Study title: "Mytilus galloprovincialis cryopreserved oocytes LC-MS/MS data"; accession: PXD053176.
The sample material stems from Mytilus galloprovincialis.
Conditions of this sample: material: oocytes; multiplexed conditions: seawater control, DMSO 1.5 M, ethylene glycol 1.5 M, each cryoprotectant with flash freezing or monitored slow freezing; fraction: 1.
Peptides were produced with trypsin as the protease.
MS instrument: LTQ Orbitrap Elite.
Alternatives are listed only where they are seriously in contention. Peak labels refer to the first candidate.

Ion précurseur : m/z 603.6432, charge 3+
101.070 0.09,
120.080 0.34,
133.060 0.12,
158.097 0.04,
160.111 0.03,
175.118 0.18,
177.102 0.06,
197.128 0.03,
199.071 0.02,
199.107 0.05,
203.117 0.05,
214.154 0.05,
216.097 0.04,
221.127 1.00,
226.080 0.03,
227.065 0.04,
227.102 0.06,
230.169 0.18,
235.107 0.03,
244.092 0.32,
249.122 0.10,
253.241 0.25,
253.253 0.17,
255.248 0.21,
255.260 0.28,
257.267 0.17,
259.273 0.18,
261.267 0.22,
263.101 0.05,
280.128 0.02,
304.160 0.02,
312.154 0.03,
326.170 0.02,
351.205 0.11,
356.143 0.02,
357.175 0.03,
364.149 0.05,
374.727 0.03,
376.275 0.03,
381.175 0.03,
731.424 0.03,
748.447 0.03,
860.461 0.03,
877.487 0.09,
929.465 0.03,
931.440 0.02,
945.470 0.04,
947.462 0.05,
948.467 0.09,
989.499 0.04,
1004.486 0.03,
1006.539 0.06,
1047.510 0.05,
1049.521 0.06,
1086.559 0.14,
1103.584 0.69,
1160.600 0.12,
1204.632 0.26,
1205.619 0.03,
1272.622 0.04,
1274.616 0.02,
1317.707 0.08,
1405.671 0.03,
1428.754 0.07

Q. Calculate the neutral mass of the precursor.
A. The neutral mass is 1807.908 Da, from (m/z − 1.00728) × 3.

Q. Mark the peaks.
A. 101.07 (imm(Q)) | 120.08 (imm(F)) | 175.12 (y1) | 199.11 (int. TP) | 216.10 (int. DQ-CO) | 221.13 (a2) | 227.10 (int. PE) | 230.17 (tag ion) | 235.11 (int. FD-CO) | 244.09 (int. DQ) | 249.12 (b2) | 263.10 (int. FD) | 304.16 (y2) | 356.14 (int. PEE) | 357.18 (int. DQL) | 364.15 (b3) | 374.73 (y4++) | 731.42 (y4-NH3) | 748.45 (y4) | 860.46 (y5-NH3) | 877.49 (y5) | 989.50 (y6-NH3) | 1006.54 (y6) | 1086.56 (y7-NH3) | 1103.58 (y7) | 1204.63 (y8) | 1317.71 (y9) | 1428.75 (y10-NH3)

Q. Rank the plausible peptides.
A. TFDQLTPEESK[TMT6plex]ER
How sure: 99%

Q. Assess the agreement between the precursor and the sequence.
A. Using the theoretical m/z of 603.6458, one obtains an error of -4.3 ppm.